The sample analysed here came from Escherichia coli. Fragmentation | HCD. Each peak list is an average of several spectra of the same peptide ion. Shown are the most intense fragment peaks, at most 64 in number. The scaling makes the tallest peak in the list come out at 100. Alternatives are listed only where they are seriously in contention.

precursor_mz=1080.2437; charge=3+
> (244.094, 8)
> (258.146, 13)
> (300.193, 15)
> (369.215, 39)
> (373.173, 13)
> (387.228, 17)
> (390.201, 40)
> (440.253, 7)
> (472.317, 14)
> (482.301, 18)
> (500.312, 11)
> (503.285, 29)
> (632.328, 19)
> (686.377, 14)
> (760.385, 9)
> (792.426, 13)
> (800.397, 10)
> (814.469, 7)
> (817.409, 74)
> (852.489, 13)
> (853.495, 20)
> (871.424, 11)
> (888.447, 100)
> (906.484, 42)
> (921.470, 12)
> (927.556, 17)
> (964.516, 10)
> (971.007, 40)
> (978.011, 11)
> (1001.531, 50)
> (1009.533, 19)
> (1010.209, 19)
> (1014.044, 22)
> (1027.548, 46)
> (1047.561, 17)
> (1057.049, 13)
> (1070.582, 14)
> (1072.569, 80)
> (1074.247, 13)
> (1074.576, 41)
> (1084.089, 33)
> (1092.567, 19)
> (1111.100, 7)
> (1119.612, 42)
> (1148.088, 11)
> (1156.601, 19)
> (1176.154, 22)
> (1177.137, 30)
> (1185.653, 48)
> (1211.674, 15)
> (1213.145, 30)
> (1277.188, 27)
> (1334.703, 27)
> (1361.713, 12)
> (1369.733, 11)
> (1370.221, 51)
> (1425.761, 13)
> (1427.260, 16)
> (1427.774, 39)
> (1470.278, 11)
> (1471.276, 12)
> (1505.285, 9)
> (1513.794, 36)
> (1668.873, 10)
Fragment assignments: 244.094 [NE internal], 258.146 [y2-H2O], 300.193 [b3], 369.215 [b4-H2O], 373.173 [y3-NH3], 387.228 [b4], 390.201 [y3], 472.317 [a5], 482.301 [b5-H2O], 500.312 [b5], 503.285 [y4], 632.328 [y5], 686.377 [b7], 760.385 [y6], 792.426 [b15^2+], 814.469 [b8], 817.409 [y7], 871.424 [y8-NH3], 888.447 [y8], 906.484 [b17^2+], 927.556 [b9], 971.007 [b18^2+], 1001.531 [y9], 1009.533 [y28^3+], 1027.548 [b19^2+], 1057.049 [y19^2+], 1072.569 [y10], 1074.247 [parent-H2O^3+], 1074.576 [parent-NH3^3+], 1084.089 [b20^2+], 1092.567 [y20^2+], 1111.100 [b21-NH3^2+], 1119.612 [b21^2+], 1148.088 [y21-NH3^2+], 1156.601 [y21^2+], 1176.154 [b22^2+], 1185.653 [y11], 1211.674 [b23^2+], 1213.145 [y22^2+], 1277.188 [y23^2+], 1334.703 [y24^2+], 1361.713 [y25-NH3^2+], 1370.221 [y25^2+], 1427.774 [y13], 1470.278 [y27^2+], 1505.285 [y28-NH3^2+], 1513.794 [y28^2+]
Peptide candidates:
- VLSSIADKLQAGERDLDEIIAIAGQELNEK 0.99
Calculated monoisotopic mass: 3237.7093 Da
Cleavages seen: 22 of 29
Order taken from the database: V1-L2, G12-D15, L16-D17, N28-K30